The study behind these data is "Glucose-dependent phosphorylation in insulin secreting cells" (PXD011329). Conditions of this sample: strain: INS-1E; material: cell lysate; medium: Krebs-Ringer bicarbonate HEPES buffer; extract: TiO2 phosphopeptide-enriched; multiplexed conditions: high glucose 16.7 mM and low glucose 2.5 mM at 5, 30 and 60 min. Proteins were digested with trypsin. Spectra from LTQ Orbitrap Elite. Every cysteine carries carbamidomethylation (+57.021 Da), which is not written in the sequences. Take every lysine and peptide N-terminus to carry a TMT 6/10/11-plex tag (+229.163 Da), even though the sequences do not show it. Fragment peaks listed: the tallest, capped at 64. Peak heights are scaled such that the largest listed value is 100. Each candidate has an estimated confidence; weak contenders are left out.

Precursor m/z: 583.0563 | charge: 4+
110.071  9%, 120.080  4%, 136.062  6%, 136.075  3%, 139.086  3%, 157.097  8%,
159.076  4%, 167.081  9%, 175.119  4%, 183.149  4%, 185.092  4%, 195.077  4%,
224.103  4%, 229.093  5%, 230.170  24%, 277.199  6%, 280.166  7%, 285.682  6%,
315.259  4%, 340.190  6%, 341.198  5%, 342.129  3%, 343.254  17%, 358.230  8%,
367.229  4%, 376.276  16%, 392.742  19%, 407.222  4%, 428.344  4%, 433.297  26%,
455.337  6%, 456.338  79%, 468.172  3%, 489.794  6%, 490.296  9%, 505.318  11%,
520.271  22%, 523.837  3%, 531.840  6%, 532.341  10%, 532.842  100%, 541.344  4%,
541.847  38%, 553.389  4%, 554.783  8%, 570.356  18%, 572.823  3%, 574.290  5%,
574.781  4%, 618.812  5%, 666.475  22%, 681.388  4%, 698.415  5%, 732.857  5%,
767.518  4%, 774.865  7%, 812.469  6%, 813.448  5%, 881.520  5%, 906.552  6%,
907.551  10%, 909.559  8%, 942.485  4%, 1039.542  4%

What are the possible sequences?
LIPITGGNAGS[Phospho]PEDQHGK, 99%

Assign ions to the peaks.
- 110.071: Imm-H
- 159.076: int(TG)
- 229.093: int(GGN)
- 230.170: cleaved tag
- 285.682: y3(2+)
- 315.259: a1
- 341.198: y4-17(2+)
- 342.129: int(PED)
- 343.254: b1
- 376.276: y1
- 407.222: y5(2+)
- 428.344: a2
- 433.297: y2
- 456.338: b2
- 520.271: y7(2+)
- 553.389: b3
- 554.783: y8-98(2+)
- 570.356: y3
- 618.812: y10-98(2+)
- 666.475: b4
- 681.388: y4-17
- 698.415: y4
- 732.857: y13-98(2+)
- 767.518: b5
- 813.448: y5
- 942.485: y6
- 1039.542: y7

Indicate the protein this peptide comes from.
Transcription activation suppressor (Tasor, A0A8I6AIB8), residues 908 to 925.

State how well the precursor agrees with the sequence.
Calculation gives m/z 583.0543, hence an error of +3.4 ppm.

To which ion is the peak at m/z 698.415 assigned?
That's y4 at m/z 698.415, in other words the last 4 residues (QHGK), charge 1+.